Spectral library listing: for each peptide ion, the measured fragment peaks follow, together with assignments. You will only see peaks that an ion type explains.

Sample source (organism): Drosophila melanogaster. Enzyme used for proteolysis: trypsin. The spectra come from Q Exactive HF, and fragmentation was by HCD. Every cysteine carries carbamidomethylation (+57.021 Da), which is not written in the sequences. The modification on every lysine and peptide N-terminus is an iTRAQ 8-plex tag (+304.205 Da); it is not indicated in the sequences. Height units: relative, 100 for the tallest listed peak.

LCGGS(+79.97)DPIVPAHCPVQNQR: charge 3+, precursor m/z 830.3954
110.0713,100 <immonium H>;133.0433,2 <immonium C(cam)>;169.1327,4 <internal VP-CO>;175.1186,10 <y1>;181.1085,3 <internal AH-CO>;183.1485,34 <internal PI-CO>;197.1279,4 <internal VP>;209.1027,8 <internal AH>;211.1435,17 <internal PI>;270.1008,2 <internal HC-CO>
298.0954,19 <internal HC>;303.1769,3 <y2>;306.1547,14 <internal PAH>;310.2099,3 <internal PIV>;390.2971,4 <a1>;400.1921,3 <y3-NH3>;417.2189,3 <y3>;418.2919,37 <b1>;466.1837,10 <internal PAHC>;519.7451,10 <y8++>
545.2771,7 <y4>;550.3291,2 <a2>;578.3254,13 <b2>;603.7906,8 <y10++>;635.3439,4 <b3>;644.3466,3 <y5>;692.3632,4 <b4>;724.3731,3 <y6-NH3>;741.3976,67 <y6>;761.3906,6 <b5-H3PO4>
876.4124,77 <b6-H3PO4>;884.3945,3 <y7-NH3>;901.4288,41 <y7>;974.3912,14 <b6>;1038.4885,10 <y8>;1086.5571,12 <b8-H3PO4>;1109.5172,9 <y9>;1189.5468,3 <y10-NH3>;1206.5759,59 <y10>;1305.6398,8 <y11>
Match probability: 99%